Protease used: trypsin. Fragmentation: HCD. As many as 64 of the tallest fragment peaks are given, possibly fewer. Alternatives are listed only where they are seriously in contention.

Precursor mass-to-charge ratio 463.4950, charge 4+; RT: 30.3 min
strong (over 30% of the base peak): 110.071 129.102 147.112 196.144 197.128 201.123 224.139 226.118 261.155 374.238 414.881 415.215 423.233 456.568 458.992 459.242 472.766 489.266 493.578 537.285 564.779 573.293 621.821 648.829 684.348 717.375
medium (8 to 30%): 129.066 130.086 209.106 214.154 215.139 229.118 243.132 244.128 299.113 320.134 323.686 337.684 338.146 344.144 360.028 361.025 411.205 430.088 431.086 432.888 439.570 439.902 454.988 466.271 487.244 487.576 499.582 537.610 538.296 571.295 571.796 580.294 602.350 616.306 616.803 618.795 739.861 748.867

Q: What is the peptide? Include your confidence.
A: QLIEAHEQGKDIDLNK
Assignment confidence: 99%

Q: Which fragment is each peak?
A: 147.112 (y(1)) | 261.155 (y(2)) | 374.238 (y(3)) | 489.266 (y(4)) | 602.350 (y(5)) | 717.375 (y(6)) | 580.294 (y(10)^2+) | 648.829 (y(11)^2+) | 432.888 (y(11)^3+) | 684.348 (y(12)^2+) | 456.568 (y(12)^3+) | 748.867 (y(13)^2+) | 499.582 (y(13)^3+) | 411.205 (b(7)^2+) | 129.102 (y(1)-H2O) | 130.086 (y(1)-NH3) | 244.128 (y(2)-NH3) | 571.295 (y(10)-H2O^2+) | 739.861 (y(13)-H2O^2+) | 224.139 (b(2)-H2O) | 337.684 (b(6)-H2O^2+) | 616.306 (b(11)-H2O^2+) | 214.154 (a(2)) | 458.992 (precursor-H2O^4+) | 459.242 (precursor-NH3^4+) | 201.123 (internal DI-CO) | 215.139 (internal IE-CO) | 229.118 (internal DI) | 243.132 (internal IE) | 320.134 (internal EAH-H2O) | 338.146 (internal EAH) | 344.144 (internal DID) | 110.071 (H immonium) | 571.796 (y(10)-H2O^2+ 13C) | 616.803 (b(11)-H2O^2+ 13C)

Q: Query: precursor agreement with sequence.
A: Theoretical m/z 463.4956; mass error -1.3 ppm.